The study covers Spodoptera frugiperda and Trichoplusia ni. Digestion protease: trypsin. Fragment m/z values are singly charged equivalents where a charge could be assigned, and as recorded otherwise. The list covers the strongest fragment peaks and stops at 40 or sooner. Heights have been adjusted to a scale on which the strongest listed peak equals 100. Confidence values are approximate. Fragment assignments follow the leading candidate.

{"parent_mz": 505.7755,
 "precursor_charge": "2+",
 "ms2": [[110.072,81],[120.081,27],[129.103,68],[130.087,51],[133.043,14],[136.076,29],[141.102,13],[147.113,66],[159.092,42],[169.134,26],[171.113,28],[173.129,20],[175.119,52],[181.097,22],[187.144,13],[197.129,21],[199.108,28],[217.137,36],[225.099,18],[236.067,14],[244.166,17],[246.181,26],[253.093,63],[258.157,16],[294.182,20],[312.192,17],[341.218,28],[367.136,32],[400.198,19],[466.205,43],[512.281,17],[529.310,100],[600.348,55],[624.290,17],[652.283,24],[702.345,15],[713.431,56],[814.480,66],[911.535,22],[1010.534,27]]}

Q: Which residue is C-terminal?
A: K = lysine.

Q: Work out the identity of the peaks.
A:
147.113  y1+
246.181  y2+
253.093  b2+
367.136  b3+
466.205  b4+
652.283  b5+
129.103  y1-H2O+
130.087  y1-NH3+
225.099  a2+
624.290  a5+
400.198  NVW internal
110.072  imm. H
159.092  imm. W

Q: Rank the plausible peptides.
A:
- DHNVWIVK: 0.99

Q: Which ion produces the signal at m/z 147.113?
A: m/z 147.113 is labelled y1+, which refers to the last residue (K), charge 1+.

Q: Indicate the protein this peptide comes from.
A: RNA helicase (LOC118267401, A0A9R0DNK1, Spodoptera frugiperda), residues 196 to 203 (shared; other genes: 2).

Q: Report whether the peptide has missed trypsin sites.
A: Missed sites: 0.

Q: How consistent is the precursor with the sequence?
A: Against the calculated m/z of 505.7745, the error is +1.9 ppm.